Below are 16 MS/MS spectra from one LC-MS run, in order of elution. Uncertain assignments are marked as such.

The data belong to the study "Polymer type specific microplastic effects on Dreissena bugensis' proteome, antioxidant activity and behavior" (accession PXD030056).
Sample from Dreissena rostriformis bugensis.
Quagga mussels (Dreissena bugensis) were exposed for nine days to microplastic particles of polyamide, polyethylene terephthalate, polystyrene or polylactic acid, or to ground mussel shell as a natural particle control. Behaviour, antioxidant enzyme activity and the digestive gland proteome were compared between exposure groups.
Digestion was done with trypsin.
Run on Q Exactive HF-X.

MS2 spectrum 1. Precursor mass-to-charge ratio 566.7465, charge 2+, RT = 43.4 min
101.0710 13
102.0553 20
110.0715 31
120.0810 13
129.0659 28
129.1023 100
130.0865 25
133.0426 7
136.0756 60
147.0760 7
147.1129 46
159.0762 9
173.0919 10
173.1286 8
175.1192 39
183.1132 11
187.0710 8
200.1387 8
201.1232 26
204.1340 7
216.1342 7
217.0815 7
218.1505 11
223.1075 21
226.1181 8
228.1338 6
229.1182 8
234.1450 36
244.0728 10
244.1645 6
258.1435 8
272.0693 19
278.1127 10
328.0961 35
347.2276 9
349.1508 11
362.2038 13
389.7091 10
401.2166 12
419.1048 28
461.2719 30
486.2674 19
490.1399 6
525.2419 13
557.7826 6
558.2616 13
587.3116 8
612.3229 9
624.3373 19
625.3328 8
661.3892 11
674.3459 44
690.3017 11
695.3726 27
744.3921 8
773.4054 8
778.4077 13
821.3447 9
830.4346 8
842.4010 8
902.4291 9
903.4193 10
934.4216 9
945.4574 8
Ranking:
- EC(cam)M(ox)AYNLSK at M+1 [99%]
Share of listed intensity explained: 44%
Backbone bonds with an ion: 7 of 8
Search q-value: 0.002
From protein: L-xylulose reductase (DPMN_006822, A0A9D4MUR3)
Protein positions: 147-155
Residues the ladder does not order: E1-C2
What each peak is: 129.1023 y1-H2O; 136.0756 immonium Y; 147.1129 y1; 234.1450 y2; 461.2719 y4; 419.1048 b3-H2O; 695.3726 y6; 130.0865 y1-NH3; 102.0553 a1; 624.3373 y5; 272.0693 b2-H2O; 778.4077 y7-CH4SO; 349.1508 internal AYN; 347.2276 y3; 842.4010 y7; 133.0426 immonium C(cam); 216.1342 y2-H2O; 490.1399 b4-H2O

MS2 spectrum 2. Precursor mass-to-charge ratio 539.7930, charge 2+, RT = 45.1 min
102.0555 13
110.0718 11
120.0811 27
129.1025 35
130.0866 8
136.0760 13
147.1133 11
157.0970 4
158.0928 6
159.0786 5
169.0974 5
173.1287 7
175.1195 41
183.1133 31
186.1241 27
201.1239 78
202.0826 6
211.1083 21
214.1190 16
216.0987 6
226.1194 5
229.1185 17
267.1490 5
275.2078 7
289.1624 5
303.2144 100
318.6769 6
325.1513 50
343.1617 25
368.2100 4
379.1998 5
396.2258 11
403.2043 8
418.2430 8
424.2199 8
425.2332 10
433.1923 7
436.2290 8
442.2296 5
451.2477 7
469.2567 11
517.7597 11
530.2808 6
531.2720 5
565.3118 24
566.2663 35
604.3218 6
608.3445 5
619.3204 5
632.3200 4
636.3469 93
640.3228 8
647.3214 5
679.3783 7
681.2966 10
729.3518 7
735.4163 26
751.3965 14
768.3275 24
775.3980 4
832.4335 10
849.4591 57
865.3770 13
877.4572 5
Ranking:
- EVNVAFDKR at M+1 [90%]
Share of listed intensity explained: 64%
Backbone bonds with an ion: 7 of 8
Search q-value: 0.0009
Residues the ladder does not order: E1-V2
What each peak is: 303.2144 y2; 636.3469 y5; 201.1239 a2; 849.4591 y7; 325.1513 b3-H2O; 175.1195 y1; 186.1241 internal VN-CO; 120.0811 immonium F; 735.4163 y6; 343.1617 b3; 565.3118 y4; 211.1083 b2-H2O; 229.1185 b2; 214.1190 internal VN; 102.0555 a1; 425.2332 y7 2+; 832.4335 y7-NH3; 418.2430 y3; 424.2199 b4-H2O; 530.2808 precursor-H2O 2+; 158.0928 y1-NH3; 318.6769 y5 2+; 619.3204 y5-NH3; 442.2296 b4; 368.2100 y6 2+

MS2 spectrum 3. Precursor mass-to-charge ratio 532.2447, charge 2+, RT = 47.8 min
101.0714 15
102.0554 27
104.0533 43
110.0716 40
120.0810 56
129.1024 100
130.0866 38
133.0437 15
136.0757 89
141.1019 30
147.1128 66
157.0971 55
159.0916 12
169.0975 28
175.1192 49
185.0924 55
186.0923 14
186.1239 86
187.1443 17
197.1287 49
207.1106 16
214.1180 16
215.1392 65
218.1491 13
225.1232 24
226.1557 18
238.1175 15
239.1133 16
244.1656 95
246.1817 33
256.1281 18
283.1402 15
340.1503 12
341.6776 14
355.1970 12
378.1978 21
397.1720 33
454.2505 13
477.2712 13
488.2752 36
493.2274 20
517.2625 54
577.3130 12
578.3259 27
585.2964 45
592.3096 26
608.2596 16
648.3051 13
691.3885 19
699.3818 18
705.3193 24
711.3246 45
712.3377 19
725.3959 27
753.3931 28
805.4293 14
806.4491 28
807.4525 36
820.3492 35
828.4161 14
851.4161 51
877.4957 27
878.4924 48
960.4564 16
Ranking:
- ELDGMGSEPK at M+1 [99%]
Share of listed intensity explained: 32%
Backbone bonds with an ion: 6 of 9
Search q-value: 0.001
Residues the ladder does not order: E1-L2, G6-E8
What each peak is: 129.1024 y1-H2O; 244.1656 y2; 147.1128 y1; 215.1392 a2; 517.2625 y5; 104.0533 immonium M; 130.0866 y1-NH3; 820.3492 y8; 397.1720 b4-H2O; 102.0554 a1; 705.3193 y7; 225.1232 b2-H2O; 226.1557 y2-H2O; 648.3051 y6; 340.1503 b3-H2O; 355.1970 y3-H2O

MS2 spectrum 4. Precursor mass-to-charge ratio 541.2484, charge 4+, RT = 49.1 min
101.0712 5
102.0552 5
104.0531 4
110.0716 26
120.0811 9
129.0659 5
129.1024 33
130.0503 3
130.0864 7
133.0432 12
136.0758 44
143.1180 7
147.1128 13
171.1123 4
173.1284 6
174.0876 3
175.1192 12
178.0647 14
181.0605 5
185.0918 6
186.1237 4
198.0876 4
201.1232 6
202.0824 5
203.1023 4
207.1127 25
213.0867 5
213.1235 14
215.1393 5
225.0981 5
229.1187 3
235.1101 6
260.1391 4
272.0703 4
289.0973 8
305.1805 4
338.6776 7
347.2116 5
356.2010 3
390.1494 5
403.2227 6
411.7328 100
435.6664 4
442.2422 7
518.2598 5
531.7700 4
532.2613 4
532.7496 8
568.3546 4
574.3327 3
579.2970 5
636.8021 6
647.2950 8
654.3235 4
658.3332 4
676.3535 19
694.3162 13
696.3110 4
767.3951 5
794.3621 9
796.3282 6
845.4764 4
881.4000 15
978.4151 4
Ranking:
- C(cam)QTPDC(cam)LHC(cam)SILPHHTGK at M+1 [90%]
Share of listed intensity explained: 27%
Backbone bonds with an ion: 7 of 17
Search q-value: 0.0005
Residues the ladder does not order: C1-Q2, P4-L12, T16-G17
What each peak is: 129.1024 y1-H2O; 110.0716 immonium H; 676.3535 y6; 147.1128 y1; 133.0432 a1; 289.0973 b2; 338.6776 y6 2+; 442.2422 y4; 130.0864 y1-NH3; 101.0712 immonium Q; 390.1494 b3; 579.2970 y5; 186.1237 y2-H2O; 272.0703 b2-NH3; 658.3332 y6-H2O; 305.1805 y3

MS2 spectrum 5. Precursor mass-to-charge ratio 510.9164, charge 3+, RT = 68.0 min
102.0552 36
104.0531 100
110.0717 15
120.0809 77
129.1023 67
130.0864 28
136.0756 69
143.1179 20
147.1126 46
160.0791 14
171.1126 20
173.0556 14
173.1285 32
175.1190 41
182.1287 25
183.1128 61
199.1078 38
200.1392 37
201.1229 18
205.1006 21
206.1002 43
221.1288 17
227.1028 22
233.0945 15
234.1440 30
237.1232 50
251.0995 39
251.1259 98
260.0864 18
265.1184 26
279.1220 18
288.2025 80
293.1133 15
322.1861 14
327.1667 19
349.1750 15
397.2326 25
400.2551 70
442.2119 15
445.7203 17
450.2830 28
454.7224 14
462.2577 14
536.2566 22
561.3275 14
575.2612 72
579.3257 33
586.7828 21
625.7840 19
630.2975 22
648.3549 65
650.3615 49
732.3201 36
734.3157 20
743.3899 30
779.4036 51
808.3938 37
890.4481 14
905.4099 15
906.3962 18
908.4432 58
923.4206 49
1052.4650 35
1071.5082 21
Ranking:
- QVMTYEEAEKFR [99%]
Share of listed intensity explained: 34%
Backbone bonds with an ion: 9 of 11
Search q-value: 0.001
Peptide ends: one end was not made by the enzyme
Residues the ladder does not order: Q1-M3
What each peak is: 104.0531 immonium M; 120.0809 immonium F; 136.0756 immonium Y; 908.4432 y7; 779.4036 y6; 650.3615 y5; 175.1190 y1; 200.1392 a2; 102.0552 immonium E; 579.3257 y4; 450.2830 y3; 536.2566 y8 2+; 586.7828 y9 2+; 1071.5082 y8; 734.3157 b6-H2O; 445.7203 y7-H2O 2+; 442.2119 b4-H2O; 322.1861 y2; 890.4481 y7-H2O; 454.7224 y7 2+

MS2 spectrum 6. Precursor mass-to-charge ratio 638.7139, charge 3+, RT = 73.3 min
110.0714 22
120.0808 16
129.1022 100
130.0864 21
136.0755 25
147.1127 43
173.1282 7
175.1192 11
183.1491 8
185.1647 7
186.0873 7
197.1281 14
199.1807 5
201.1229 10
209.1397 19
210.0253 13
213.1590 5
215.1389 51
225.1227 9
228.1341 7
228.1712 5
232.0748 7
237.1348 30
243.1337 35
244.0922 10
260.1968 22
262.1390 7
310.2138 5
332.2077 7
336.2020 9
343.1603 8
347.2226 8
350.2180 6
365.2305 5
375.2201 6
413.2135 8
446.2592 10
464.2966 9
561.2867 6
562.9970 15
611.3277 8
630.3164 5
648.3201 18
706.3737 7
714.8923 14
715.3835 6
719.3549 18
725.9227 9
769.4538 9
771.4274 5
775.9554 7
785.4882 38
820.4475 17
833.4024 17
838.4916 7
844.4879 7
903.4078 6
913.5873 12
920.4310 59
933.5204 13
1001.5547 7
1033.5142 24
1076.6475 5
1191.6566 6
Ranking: no reliable match

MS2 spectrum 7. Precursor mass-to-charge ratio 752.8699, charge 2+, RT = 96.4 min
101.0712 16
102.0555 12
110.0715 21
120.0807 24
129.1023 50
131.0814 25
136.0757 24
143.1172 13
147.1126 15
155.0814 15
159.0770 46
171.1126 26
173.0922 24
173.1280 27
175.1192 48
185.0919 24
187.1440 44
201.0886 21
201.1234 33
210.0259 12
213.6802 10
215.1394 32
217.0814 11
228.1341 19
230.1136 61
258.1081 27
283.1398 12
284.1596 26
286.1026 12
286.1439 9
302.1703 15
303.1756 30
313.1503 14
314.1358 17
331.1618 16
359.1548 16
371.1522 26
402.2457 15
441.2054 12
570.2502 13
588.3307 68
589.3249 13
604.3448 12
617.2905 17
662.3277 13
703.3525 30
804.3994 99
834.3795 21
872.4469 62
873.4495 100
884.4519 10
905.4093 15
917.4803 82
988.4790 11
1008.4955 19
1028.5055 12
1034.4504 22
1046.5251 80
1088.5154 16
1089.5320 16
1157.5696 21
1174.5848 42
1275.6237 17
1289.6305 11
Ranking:
- SAATQEITDWVQR [99%]
Share of listed intensity explained: 55%
Backbone bonds with an ion: 11 of 12
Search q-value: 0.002
From protein: Sorting nexin-2 (DPMN_100729, A0A9D4LGF3)
Protein positions: 444-456
Peptide ends: one end was not made by the enzyme
Residues the ladder does not order: S1-A2
What each peak is: 804.3994 y6; 917.4803 y7; 1046.5251 y8; 588.3307 y4; 230.1136 b3; 175.1192 y1; 159.0770 b2; 187.1440 internal IT-CO; 1174.5848 y9; 215.1394 internal IT; 703.3525 y5; 303.1756 y2; 258.1081 internal QE; 131.0814 a2; 173.0922 internal AT; 1157.5696 y9-NH3; 228.1341 internal VQ; 1275.6237 y10; 359.1548 internal TQE; 331.1618 b4; 101.0712 immonium Q; 155.0814 internal AT-H2O; 402.2457 y3; 313.1503 b4-H2O; 570.2502 b6-H2O; 1028.5055 y8-H2O; 441.2054 b5-H2O; 102.0555 immonium E; 217.0814 internal TD

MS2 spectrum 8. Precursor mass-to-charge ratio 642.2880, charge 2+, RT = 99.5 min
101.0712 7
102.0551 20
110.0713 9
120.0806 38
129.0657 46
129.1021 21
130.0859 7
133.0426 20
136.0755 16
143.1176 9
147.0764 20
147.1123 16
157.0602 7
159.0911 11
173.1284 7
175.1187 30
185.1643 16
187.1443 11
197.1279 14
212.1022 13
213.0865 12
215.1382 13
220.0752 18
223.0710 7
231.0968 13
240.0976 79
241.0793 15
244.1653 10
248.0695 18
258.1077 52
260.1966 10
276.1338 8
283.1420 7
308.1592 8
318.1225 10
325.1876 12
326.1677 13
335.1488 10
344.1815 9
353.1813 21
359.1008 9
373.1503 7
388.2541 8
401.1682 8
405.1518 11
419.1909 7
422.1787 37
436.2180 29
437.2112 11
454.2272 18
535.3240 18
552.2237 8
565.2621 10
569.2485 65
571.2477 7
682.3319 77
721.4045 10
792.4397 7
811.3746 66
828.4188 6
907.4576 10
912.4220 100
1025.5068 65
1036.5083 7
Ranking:
- C(cam)SEDAWFQIK [99%]
Share of listed intensity explained: 20%
Backbone bonds with an ion: 8 of 9
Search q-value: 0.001
From protein: Delta(3,5)-Delta(2,4)-dienoyl-CoA isomerase, mitochondrial (DPMN_089060, A0A9D4KV90)
Protein positions: 165-174
Peptide ends: one end was not made by the enzyme
Residues the ladder does not order: C1-S2
What each peak is: 120.0806 immonium F; 129.1021 y1-H2O; 133.0426 a1; 102.0551 immonium E; 248.0695 b2; 220.0752 a2; 535.3240 y4; 147.1123 y1; 159.0911 immonium W; 907.4576 y7; 721.4045 y5; 260.1966 y2; 359.1008 b3-H2O; 388.2541 y3; 1036.5083 y8; 792.4397 y6; 101.0712 immonium Q; 130.0859 y1-NH3

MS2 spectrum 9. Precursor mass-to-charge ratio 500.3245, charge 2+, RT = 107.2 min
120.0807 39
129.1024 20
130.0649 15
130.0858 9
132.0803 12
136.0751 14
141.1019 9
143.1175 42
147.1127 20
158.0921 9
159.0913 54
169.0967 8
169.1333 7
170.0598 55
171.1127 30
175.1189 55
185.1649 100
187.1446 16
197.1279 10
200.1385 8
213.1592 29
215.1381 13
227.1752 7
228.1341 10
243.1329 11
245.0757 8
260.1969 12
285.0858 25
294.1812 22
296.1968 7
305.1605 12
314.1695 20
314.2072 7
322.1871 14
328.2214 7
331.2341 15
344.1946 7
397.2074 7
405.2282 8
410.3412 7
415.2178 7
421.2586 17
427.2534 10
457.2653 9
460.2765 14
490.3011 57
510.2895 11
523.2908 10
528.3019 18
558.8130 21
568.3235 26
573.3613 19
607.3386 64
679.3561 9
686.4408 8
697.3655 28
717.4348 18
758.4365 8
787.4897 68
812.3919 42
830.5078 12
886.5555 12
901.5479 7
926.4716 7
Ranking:
- IVTLLEAIK [98%]
Share of listed intensity explained: 30%
Backbone bonds with an ion: 8 of 8
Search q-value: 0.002
From protein: Nuclear protein localization protein 4 homolog (DPMN_026873, A0A9D4LU73)
Protein positions: 524-532
Residues the ladder does not order: none
What each peak is: 185.1649 a2; 787.4897 y7; 213.1592 b2; 147.1127 y1; 129.1024 y1-H2O; 314.1695 internal LEA; 573.3613 y5; 331.2341 y3; 460.2765 y4; 260.1969 y2; 886.5555 y8; 427.2534 internal LLEA; 130.0858 y1-NH3; 457.2653 internal TLLE; 686.4408 y6; 296.1968 b3-H2O; 328.2214 internal TLL; 314.2072 b3

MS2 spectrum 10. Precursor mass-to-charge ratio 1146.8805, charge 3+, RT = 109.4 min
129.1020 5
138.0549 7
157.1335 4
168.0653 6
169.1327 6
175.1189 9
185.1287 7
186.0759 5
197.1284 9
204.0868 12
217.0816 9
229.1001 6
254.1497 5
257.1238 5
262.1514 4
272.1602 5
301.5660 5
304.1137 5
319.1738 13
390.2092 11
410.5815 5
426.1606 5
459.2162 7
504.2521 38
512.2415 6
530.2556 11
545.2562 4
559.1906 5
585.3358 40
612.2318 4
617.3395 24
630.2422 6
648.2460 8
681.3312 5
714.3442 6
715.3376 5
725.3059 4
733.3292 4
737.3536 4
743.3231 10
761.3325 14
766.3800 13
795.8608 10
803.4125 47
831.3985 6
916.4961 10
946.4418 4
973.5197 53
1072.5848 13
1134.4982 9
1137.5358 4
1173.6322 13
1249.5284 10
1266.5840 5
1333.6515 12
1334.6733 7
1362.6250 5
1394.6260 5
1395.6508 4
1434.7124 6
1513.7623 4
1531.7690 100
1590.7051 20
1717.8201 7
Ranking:
- DTNKAPSPAQQQQPVVSAPMIDTSDMDPELAR at M+1 [45%]
- DTNKAPSPAQQQQ(deam)PVVSAPMIDTSDMDPELAR [25%]
- DTNKAPSPAQQQ(deam)QPVVSAPMIDTSDMDPELAR [5%]
- DTNKAPSPAQQ(deam)QQPVVSAPMIDTSDMDPELAR [5%]
From protein: Hepatocyte growth factor-regulated tyrosine kinase substrate (DPMN_024933, A0A9D4LNC7)
Protein positions: 293-324
What each peak is under the best match: 585.3358 y5; 1590.7051 y14; 530.2556 b5; 795.8608 y14 2+; 1249.5284 y11; 217.0816 b2; 175.1189 y1; 1134.4982 y10; 459.2162 b4; 714.3442 b7; 831.3985 y7; 512.2415 b5-H2O; 1266.5840 b12; 681.3312 internal PAQQQQ; 304.1137 internal DTS; 1362.6250 y12; 257.1238 b5-NH3 2+; 737.3536 b14-H2O 2+; 946.4418 y8

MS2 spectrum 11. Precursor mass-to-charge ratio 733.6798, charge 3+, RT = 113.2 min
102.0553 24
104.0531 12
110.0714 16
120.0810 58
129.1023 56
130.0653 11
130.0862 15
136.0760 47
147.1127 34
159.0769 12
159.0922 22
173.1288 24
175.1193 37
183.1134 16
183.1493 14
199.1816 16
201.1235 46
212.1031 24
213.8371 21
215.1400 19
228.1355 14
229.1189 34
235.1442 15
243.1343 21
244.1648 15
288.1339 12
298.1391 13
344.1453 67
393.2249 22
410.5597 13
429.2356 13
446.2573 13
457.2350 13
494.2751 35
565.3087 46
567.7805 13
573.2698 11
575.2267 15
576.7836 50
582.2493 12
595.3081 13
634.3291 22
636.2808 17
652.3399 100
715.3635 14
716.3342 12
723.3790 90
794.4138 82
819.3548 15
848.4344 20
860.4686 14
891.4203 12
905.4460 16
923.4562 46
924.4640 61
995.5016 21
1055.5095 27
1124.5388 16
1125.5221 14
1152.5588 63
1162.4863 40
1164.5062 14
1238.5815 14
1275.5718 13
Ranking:
- LDDLMDKTDDLEAASATFAR at M+1 [99%]
Share of listed intensity explained: 55%
Backbone bonds with an ion: 12 of 19
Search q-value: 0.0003
From protein: Vesicle-associated membrane protein 7 (DPMN_024745, A0A9D4RB70)
Protein positions: 158-177
Residues the ladder does not order: L1-D2, M5-D10, F18-A19
What each peak is: 652.3399 y6; 723.3790 y7; 794.4138 y8; 344.1453 b3; 924.4640 y9 iso1; 120.0810 immonium F; 565.3087 y5; 201.1235 a2; 923.4562 y9; 1162.4863 b10; 175.1193 y1; 494.2751 y4; 229.1189 b2; 102.0553 immonium E; 634.3291 y6-H2O; 393.2249 y3; 243.1343 internal LE; 215.1400 internal LE-CO; 905.4460 y9-H2O; 429.2356 a4; 457.2350 b4; 567.7805 y11-NH3 2+; 1275.5718 b11; 159.0769 internal AS; 104.0531 immonium M

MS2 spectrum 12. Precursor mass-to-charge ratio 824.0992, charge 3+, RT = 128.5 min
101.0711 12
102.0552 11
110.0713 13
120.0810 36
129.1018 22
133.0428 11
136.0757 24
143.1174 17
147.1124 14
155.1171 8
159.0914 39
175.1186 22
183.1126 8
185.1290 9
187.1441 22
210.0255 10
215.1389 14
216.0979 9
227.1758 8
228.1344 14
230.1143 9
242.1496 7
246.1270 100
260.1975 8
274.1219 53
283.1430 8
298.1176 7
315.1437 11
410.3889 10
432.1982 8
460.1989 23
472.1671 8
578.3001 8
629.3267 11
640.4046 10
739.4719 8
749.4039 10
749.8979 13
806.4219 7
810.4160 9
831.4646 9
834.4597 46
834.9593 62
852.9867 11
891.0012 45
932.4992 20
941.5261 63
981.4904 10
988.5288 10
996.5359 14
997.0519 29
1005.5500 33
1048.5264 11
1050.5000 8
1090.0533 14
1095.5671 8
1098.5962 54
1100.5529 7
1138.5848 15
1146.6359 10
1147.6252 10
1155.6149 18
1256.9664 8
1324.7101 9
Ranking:
- C(cam)LWQTLGIQLTPEQEEIVRR at M+1 [90%]
Share of listed intensity explained: 64%
Backbone bonds with an ion: 9 of 19
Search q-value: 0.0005
From protein: EF-hand domain-containing protein (DPMN_181671, A0A9D4I4M4)
Protein positions: 68-87
Residues the ladder does not order: C1-L2, G7-I8, L10-T11, P12-R19
What each peak is: 246.1270 a2; 941.5261 y16 2+; 834.9593 y14 2+ iso1; 1098.5962 y18 2+; 274.1219 b2; 834.4597 y14 2+; 891.0012 y15 2+; 159.0914 immonium W; 1005.5500 y17 2+; 997.0519 y17-NH3 2+; 460.1989 b3; 187.1441 internal TL-CO; 175.1186 y1; 1155.6149 y9; 1138.5848 y9-NH3; 996.5359 y17-H2O 2+; 215.1389 internal TL; 101.0711 immonium Q; 133.0428 a1; 315.1437 internal WQ; 102.0552 immonium E; 1146.6359 y19-NH3 2+; 749.4039 y12 2+; 230.1143 internal QT; 578.3001 y9 2+; 432.1982 a3; 1100.5529 b9; 242.1496 internal IQ

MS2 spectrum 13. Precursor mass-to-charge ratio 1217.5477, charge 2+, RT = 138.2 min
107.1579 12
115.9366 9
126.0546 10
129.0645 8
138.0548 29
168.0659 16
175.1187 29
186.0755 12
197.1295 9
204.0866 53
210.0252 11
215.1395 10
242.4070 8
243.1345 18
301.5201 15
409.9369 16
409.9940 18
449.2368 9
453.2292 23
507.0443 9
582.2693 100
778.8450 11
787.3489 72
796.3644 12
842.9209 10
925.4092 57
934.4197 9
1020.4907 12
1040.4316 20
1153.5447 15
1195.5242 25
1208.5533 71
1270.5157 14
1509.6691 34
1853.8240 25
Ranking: not identified

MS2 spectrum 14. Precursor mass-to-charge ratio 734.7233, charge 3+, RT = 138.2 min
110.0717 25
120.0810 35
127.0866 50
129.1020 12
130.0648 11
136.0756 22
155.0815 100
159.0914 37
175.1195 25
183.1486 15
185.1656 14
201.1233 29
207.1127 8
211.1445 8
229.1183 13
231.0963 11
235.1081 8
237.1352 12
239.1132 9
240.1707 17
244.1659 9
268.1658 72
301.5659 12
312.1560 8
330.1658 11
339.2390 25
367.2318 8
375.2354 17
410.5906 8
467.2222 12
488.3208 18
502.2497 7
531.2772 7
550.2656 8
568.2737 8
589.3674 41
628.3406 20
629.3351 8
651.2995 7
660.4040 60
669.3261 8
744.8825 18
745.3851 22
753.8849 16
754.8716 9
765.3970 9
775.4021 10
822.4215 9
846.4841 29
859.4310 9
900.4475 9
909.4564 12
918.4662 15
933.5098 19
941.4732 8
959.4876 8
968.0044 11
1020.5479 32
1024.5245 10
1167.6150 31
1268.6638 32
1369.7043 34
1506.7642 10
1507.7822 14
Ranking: none found

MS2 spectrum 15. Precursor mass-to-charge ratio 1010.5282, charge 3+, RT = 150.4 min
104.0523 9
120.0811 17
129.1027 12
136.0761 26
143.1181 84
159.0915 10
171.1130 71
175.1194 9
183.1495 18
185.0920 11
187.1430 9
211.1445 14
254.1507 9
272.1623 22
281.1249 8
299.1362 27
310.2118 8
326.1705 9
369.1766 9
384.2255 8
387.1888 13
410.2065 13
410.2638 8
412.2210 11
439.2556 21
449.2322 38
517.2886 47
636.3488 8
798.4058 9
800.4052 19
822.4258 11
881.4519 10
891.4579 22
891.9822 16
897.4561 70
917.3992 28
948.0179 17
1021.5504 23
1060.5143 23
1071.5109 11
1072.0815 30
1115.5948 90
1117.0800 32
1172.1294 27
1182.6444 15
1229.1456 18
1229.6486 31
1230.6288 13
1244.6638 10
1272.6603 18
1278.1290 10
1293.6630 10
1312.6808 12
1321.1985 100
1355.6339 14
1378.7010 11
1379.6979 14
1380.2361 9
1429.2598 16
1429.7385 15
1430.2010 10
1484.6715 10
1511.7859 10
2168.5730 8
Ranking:
- AVTDPSNLSTFVNRP(ox)ALGIYPPADWVGR [15%]
- AVTDP(ox)SNLSTFVNRPALGIYPPADWVGR [10%]
What each peak is under the best match: 1115.5948 b21 2+; 143.1181 a2; 171.1130 b2; 897.4561 y8; 517.2886 y4; 449.2322 y8 2+; 299.1362 internal PSN; 136.0761 immonium Y; 1060.5143 y9; 272.1623 b3; 891.4579 b17-H2O 2+; 800.4052 y7; 120.0811 immonium F; 1379.6979 y25 2+; 1230.6288 y11; 387.1888 b4; 412.2210 internal PSNL; 185.0920 internal PS; 159.0915 immonium W; 254.1507 b3-H2O; 369.1766 b4-H2O; 798.4058 b8; 175.1194 y1; 281.1249 internal PSN-H2O

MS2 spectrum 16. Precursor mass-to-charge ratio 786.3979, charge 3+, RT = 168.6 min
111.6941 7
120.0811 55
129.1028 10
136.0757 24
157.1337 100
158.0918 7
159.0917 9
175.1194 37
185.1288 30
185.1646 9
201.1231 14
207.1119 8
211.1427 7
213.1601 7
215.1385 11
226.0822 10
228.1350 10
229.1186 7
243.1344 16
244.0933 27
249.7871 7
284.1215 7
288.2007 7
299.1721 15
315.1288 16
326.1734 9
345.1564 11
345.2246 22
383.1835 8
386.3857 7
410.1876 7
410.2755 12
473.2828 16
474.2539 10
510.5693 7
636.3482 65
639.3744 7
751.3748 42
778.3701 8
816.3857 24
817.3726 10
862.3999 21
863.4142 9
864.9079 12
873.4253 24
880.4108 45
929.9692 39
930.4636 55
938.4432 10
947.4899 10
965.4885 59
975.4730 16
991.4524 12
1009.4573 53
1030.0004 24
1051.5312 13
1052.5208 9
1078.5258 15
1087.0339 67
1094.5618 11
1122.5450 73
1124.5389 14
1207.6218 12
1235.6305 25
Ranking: no confident match